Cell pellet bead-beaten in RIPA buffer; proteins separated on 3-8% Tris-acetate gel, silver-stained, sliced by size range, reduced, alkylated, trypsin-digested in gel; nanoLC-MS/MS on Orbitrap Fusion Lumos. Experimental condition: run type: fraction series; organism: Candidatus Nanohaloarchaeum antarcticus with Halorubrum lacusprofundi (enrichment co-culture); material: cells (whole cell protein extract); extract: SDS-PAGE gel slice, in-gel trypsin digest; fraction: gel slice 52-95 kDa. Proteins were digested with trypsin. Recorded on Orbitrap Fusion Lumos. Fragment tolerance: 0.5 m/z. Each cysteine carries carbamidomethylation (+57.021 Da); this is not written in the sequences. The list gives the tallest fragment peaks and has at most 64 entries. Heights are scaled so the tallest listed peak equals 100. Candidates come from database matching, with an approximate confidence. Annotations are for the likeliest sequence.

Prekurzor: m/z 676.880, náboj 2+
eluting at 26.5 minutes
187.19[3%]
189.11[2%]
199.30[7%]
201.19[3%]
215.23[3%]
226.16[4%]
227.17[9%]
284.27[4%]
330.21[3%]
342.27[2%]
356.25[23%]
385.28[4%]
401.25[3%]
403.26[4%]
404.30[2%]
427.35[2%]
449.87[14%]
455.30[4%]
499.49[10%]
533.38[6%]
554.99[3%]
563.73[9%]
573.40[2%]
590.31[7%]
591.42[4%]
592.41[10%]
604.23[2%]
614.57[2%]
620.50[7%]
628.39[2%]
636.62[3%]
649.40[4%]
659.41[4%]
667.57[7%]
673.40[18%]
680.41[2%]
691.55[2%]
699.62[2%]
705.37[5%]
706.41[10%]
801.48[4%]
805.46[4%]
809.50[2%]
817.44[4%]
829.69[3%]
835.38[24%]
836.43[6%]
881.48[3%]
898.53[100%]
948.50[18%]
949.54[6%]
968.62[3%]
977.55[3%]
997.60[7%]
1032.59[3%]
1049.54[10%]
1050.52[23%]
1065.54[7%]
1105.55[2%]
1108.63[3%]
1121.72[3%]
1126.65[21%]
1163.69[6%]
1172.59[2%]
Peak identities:
- y6, 673.40
- y7 +K, 801.48
- y7++, 401.25
- y8 +P, 898.53
- y8++, 449.87
- y9 +V, 997.60
- y9++, 499.49
- y10 +E, 1126.65
- y10++, 563.73
- y11++ +I, 620.50
- b2 +LI, 227.17
- b3 +E, 356.25
- b4 +V, 455.30
- b6 +PK, 680.41
- b10, 1121.72
- y2-NH3, 215.23
- y8-NH3, 881.48
- y10-H2O, 1108.63
- a2, 199.30
- a4, 427.35
Interpretation: LIEVPKPNTEGR (99%)
Elemental formula: C59H101N17O19; Explained intensity: 52%; Bond coverage: 7 of 11; Residues whose order the peaks leave open: P7-E10, G11-R12